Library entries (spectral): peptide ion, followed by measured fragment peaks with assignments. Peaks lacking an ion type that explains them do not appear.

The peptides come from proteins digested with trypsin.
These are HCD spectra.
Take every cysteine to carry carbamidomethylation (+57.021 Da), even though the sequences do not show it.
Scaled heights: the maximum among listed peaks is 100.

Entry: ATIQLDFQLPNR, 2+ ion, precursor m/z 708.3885
101.071:24 = Q immonium
120.081:44 = F immonium
155.081:19 = b2-H2O
173.092:17 = b2
175.119:25 = y1
268.165:42 = b3-H2O
386.213:74 = y3
414.236:16 = b4
499.303:29 = y4
556.792:28 = y9-H2O^2
627.357:21 = y5
774.425:61 = y6
889.454:99 = y7
1002.540:100 = y8
1113.565:22 = y9-NH3
1130.596:60 = y9
1243.676:13 = y10
ID confidence: almost certain, 99%

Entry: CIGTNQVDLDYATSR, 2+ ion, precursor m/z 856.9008
246.127:100 = a2
274.123:24 = b2
331.144:13 = b3
597.301:36 = y5
712.319:28 = y6
825.406:26 = y7
940.439:60 = y8
1039.506:48 = y9
1167.564:18 = y10
1281.604:30 = y11
1439.683:66 = y13
ID confidence: almost certain, 99%